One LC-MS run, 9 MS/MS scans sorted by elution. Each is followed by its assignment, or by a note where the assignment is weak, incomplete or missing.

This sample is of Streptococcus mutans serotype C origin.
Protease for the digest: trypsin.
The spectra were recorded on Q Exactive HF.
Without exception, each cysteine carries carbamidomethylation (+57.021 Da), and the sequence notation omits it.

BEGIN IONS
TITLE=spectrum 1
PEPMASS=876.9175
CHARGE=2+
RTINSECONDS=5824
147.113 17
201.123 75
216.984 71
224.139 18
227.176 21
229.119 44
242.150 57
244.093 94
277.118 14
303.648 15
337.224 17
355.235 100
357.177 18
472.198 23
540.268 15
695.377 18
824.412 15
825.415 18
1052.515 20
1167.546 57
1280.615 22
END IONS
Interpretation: DLNELDDIESLNYAK with an M+1 precursor, probability 98%
Chemical formula: C75H118N18O30
Matched intensity: 44%
Protein match: Glucan 1,6-alpha-glucosidase (dexB, Q99040)
Identified fragments:
| m/z | ion |
|---|---|
| 147.113 | y1+ |
| 695.377 | y6+ |
| 824.412 | y7+ |
| 1052.515 | y9+ |
| 1167.546 | y10+ |
| 1280.615 | y11+ |
| 229.119 | b2+ |
| 472.198 | b4+ |
| 201.123 | a2+ |
| 357.177 | int(LNE) |
| 825.415 | y7+ iso1 |

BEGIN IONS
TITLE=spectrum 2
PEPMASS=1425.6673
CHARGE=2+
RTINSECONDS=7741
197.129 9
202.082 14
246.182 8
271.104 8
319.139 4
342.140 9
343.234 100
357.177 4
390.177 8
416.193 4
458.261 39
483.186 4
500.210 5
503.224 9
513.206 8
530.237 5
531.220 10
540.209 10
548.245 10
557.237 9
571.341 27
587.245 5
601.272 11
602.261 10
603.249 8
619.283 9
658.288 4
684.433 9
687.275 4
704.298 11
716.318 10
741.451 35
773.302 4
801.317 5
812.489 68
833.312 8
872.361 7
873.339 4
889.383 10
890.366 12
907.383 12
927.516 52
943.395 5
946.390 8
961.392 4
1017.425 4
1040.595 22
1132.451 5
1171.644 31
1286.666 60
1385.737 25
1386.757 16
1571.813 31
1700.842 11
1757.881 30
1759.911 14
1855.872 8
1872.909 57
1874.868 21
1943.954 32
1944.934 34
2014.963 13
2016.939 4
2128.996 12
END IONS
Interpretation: NSSAGTGFNAAN(+0.98)GEWVDMIDAGIIDPVK, probability 98%
Chemical formula: C123H188N32O44S
Matched intensity: 76%
Protein match: Chaperonin GroEL (groEL, Q8CWW6)
Identified fragments:
| m/z | ion |
|---|---|
| 246.182 | y2+ |
| 343.234 | y3+ |
| 458.261 | y4+ |
| 571.341 | y5+ |
| 684.433 | y6+ |
| 741.451 | y7+ |
| 812.489 | y8+ |
| 927.516 | y9+ |
| 1040.595 | y10+ |
| 1171.644 | y11+ |
| 1286.666 | y12+ |
| 1385.737 | y13+ |
| 1571.813 | y14+ |
| 1700.842 | y15+ |
| 1757.881 | y16+ |
| 1872.909 | y17+ |
| 1943.954 | y18+ |
| 2014.963 | y19+ |
| 2128.996 | y20+ |
| 202.082 | b2+ |
| 907.383 | b10+ |
| 1855.872 | y17-NH3+ |
| 271.104 | b3-H2O+ |
| 342.140 | b4-H2O+ |
| 500.210 | b6-H2O+ |
| 557.237 | b7-H2O+ |
| 704.298 | b8-H2O+ |
| 889.383 | b10-H2O+ |
| 890.366 | b10-NH3+ |
| 961.392 | b11-NH3+ |
| 1132.451 | b13-H2O+ |
| 197.129 | int(PV) |
| 319.139 | int(GFN) |
| 357.177 | int(IDAG) |
| 390.177 | int(GFNA) |

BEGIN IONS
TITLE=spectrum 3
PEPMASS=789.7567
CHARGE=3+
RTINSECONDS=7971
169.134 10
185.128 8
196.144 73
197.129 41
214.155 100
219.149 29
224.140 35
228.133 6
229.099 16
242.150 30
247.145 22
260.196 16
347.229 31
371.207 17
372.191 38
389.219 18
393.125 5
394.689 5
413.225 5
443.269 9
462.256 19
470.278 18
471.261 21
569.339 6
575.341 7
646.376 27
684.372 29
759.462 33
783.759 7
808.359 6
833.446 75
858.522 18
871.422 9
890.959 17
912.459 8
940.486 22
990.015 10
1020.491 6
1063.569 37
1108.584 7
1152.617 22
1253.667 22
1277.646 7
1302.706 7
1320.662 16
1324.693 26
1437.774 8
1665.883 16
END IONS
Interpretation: none found

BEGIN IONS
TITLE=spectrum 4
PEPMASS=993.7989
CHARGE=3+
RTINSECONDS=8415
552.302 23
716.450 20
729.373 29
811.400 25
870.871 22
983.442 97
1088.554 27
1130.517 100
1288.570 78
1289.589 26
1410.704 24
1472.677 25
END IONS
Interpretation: KEDLTAAFESASQEALSAFGN(+0.98)GAMYLEK, probability 60%; or something unlisted, probability 40%
Identified fragments:
| m/z | ion |
|---|---|
| 552.302 | y4+ |
| 811.400 | y7+ |
| 983.442 | y9+ |
| 1130.517 | y10+ |
| 1288.570 | y12+ |
| 729.373 | b7+ |

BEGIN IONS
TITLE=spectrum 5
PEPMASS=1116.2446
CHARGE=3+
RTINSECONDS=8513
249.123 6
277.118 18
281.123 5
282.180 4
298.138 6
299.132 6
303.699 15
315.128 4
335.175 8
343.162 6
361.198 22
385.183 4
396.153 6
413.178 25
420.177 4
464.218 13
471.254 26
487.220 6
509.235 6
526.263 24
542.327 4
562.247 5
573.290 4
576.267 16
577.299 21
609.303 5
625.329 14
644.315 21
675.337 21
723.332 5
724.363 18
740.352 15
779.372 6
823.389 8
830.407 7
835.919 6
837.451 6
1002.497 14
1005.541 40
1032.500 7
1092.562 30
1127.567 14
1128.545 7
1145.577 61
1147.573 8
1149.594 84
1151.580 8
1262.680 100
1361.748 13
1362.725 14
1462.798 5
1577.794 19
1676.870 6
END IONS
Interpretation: EFIDAVKN(+0.98)NIPSNNLVDTVIGSPALFLEGMK, probability 65%; or EFIDAVKNN(+0.98)IPSNNLVDTVIGSPALFLEGMK, probability 35%
Positional isomers that this scan does not fully resolve.
Protein match: Triosephosphate isomerase (tpiA, P72484)
Identified fragments for the first candidate:
| m/z | ion |
|---|---|
| 335.175 | y3+ |
| 464.218 | y4+ |
| 577.299 | y5+ |
| 724.363 | y6+ |
| 837.451 | y7+ |
| 1005.541 | y9+ |
| 1092.562 | y10+ |
| 1149.594 | y11+ |
| 1262.680 | y12+ |
| 1361.748 | y13+ |
| 1462.798 | y14+ |
| 1577.794 | y15+ |
| 1676.870 | y16+ |
| 277.118 | b2+ |
| 576.267 | b5+ |
| 675.337 | b6+ |
| 1032.500 | b9+ |
| 1145.577 | b10+ |
| 573.290 | b10++ |
| 779.372 | b14++ |
| 835.919 | b15++ |
| 487.220 | b4-H2O+ |
| 1127.567 | b10-H2O+ |
| 1128.545 | b10-NH3+ |
| 249.123 | a2+ |
| 281.123 | int(PSN-H2O) |
| 282.180 | int(PAL) |
| 299.132 | int(PSN) |
| 343.162 | int(N(+0.98)NI) |
| 413.178 | int(PSNN) |
| 471.254 | int(KN(+0.98)NI) |
| 526.263 | int(PSNNL) |
| 625.329 | int(PSNNLV) |

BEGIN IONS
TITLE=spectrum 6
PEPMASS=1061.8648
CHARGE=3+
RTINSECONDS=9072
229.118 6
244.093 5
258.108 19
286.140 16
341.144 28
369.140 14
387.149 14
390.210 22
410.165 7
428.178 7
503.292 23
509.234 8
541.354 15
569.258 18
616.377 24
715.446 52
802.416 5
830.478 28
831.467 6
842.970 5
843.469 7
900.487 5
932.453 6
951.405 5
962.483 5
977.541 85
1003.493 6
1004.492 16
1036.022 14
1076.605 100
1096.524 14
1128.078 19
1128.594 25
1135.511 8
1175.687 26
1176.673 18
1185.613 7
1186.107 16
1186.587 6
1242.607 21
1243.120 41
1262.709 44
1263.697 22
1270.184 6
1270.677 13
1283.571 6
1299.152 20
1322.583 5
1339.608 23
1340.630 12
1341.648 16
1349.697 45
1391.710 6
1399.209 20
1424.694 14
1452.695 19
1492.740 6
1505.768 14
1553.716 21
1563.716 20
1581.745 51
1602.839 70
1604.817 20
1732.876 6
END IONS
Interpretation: EAGEVTLNDAIFGIEPNESVVFDVIISQR with a sodium ion in place of a proton (+21.982 Da); the site is not settled, probability 90%
Protein match: Large ribosomal subunit protein uL4 (rplD, A0AAX1K1J5)
Identified fragments:
| m/z | ion |
|---|---|
| 390.210 | y3+ |
| 503.292 | y4+ |
| 616.377 | y5+ |
| 715.446 | y6+ |
| 830.478 | y7+ |
| 977.541 | y8+ |
| 1076.605 | y9+ |
| 1175.687 | y10+ |
| 1262.709 | y11+ |
| 1505.768 | y13+ |
| 1602.839 | y14+ |
| 1185.613 | y21++ |
| 1242.607 | y22++ |
| 1299.152 | y23++ |
| 1349.697 | y24++ |
| 1399.209 | y25++ |
| 258.108 | b3+ |
| 387.149 | b4+ |
| 951.405 | b9+ |
| 1135.511 | b11+ |
| 1339.608 | b13+ |
| 1452.695 | b14+ |
| 1581.745 | b15+ |
| 369.140 | b4-H2O+ |
| 569.258 | b6-H2O+ |
| 1322.583 | b13-NH3+ |
| 1563.716 | b15-H2O+ |
| 1424.694 | a14+ |
| 229.118 | int(EV) |
| 244.093 | int(NE) |
| 286.140 | int(GEV) |
| 341.144 | int(EPN) |
| 428.178 | int(PNES) |
| 1186.107 | y21++ iso1 |

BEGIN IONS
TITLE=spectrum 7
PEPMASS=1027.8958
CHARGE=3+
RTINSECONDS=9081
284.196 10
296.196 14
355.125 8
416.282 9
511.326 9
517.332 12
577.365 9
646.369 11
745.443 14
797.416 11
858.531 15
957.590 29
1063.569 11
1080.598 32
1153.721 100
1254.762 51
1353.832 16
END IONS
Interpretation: ALVNLDQLNVFEDGAEVTPVVLVETGIVK, probability 90%
Chemical formula: C139H229N33O45
Matched intensity: 95%
Protein match: Large ribosomal subunit protein uL15 (rplO, Q8DS31)
Identified fragments:
| m/z | ion |
|---|---|
| 416.282 | y4+ |
| 517.332 | y5+ |
| 646.369 | y6+ |
| 745.443 | y7+ |
| 858.531 | y8+ |
| 957.590 | y9+ |
| 1153.721 | y11+ |
| 577.365 | y11++ |
| 1254.762 | y12+ |
| 1353.832 | y13+ |
| 284.196 | b3+ |
| 511.326 | b5+ |
| 1080.598 | b10+ |
| 1063.569 | b10-NH3+ |
| 296.196 | int(PVV) |

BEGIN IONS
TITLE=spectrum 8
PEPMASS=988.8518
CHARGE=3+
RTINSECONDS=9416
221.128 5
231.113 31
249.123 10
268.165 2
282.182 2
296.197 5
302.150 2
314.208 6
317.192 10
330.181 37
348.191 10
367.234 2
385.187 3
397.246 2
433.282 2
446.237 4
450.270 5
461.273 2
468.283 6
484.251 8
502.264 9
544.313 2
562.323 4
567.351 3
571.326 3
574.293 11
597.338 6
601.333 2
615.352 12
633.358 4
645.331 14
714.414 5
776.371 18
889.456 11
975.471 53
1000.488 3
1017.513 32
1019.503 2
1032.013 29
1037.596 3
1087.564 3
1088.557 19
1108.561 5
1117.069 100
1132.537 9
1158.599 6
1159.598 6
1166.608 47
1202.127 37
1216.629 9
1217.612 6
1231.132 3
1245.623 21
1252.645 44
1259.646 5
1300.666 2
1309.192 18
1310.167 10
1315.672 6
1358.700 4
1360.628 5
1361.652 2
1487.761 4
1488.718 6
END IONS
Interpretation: unassigned

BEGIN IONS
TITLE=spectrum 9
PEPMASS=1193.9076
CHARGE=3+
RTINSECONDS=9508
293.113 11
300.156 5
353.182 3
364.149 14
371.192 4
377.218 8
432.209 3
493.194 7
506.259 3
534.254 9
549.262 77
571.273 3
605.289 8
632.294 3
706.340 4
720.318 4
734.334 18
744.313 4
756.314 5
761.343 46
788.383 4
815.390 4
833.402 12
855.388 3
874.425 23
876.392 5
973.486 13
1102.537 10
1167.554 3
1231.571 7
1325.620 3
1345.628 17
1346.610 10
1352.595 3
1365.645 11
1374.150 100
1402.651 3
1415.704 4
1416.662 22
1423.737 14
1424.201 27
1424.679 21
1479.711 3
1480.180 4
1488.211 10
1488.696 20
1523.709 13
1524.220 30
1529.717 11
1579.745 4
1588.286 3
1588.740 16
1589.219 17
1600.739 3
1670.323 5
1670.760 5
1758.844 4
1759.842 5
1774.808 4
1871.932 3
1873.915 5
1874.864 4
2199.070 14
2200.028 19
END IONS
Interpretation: GLAYEAEVPVNWVEELGTAIANEEVLPDGTSER, carrying a sodium ion in place of a proton (+21.982 Da) at an undetermined site, probability 90%
Protein match: Leucine--tRNA ligase (leuS, Q8DS85)
Identified fragments:
| m/z | ion |
|---|---|
| 549.262 | y5+ |
| 761.343 | y7+ |
| 874.425 | y8+ |
| 973.486 | y9+ |
| 1102.537 | y10+ |
| 1231.571 | y11+ |
| 1345.628 | y12+ |
| 1416.662 | y13+ |
| 1529.717 | y14+ |
| 1758.844 | y17+ |
| 1871.932 | y18+ |
| 1325.620 | y24++ |
| 1374.150 | y25++ |
| 1488.211 | y27++ |
| 1523.709 | y28++ |
| 1588.286 | y29++ |
| 534.254 | b5+ |
| 605.289 | b6+ |
| 734.334 | b7+ |
| 833.402 | b8+ |
| 1579.745 | b14+ |
| 744.313 | y7-NH3+ |
| 1365.645 | y25-NH3++ |
| 1479.711 | y27-NH3++ |
| 815.390 | b8-H2O+ |
| 506.259 | a5+ |
| 706.340 | a7+ |
| 293.113 | int(YE) |
| 300.156 | int(AEV) |
| 364.149 | int(AYE) |
| 493.194 | int(YEAE) |
| 1524.220 | y28++ iso1 |
| 1759.842 | y17+ iso1 |